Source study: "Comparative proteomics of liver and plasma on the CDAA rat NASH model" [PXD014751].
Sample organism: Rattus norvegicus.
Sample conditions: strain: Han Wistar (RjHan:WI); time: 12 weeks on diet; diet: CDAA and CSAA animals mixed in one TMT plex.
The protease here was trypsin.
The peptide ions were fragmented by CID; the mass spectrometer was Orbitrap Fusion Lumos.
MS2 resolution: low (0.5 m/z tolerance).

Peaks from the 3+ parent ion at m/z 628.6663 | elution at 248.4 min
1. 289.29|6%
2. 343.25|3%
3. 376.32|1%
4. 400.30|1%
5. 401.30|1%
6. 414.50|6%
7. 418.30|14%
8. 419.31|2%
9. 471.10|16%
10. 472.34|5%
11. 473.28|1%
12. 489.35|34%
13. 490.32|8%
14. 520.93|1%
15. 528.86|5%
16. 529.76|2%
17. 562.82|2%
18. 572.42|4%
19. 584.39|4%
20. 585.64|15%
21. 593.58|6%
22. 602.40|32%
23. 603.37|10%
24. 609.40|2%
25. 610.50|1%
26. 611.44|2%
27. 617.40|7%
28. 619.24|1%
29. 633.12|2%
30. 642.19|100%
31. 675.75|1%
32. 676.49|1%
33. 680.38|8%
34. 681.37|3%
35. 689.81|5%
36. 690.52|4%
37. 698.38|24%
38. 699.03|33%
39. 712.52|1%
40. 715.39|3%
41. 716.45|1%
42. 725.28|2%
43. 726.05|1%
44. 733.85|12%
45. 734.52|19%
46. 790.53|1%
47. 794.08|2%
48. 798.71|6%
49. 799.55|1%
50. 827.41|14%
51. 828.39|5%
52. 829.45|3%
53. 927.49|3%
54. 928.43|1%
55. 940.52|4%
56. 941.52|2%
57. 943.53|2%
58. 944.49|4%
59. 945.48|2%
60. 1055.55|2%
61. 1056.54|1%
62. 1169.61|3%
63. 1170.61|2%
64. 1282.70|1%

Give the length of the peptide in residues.
14 residues.

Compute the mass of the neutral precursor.
1882.977 Da, where the mass equals 3 times (m/z − 1.00728).

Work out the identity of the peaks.
289.29: y(2) +NR | 418.30: y(3) +E | 489.35: y(4) +A | 602.40: y(5) +L | 715.39: y(6) +L | 944.49: y(8) +DN | 680.38: b(4) | 827.41: b(5) +F | 940.52: b(6) +L | 1169.61: b(8) +DN | 585.64: b(8)^2+ | 642.19: b(9)^2+ +L | 733.85: b(11)^2+ +LA | 798.71: b(12)^2+ +E | 584.39: y(5)-18 | 927.49: y(8)-17 | 471.10: b(6)^2+ or y(4)-18 | 698.38: b(10)^2+ or y(6)-17 | 419.31: y(3) isotope | 490.32: y(4) isotope | 603.37: y(5) isotope | 681.37: b(4) isotope | 716.45: y(6) isotope | 828.39: b(5) isotope | 928.43: y(8)-17 isotope | 941.52: b(6) isotope | 945.48: y(8) isotope | 1170.61: b(8) isotope

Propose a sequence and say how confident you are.
(+229.16)-TFMAFLDNLLAENR (0.99)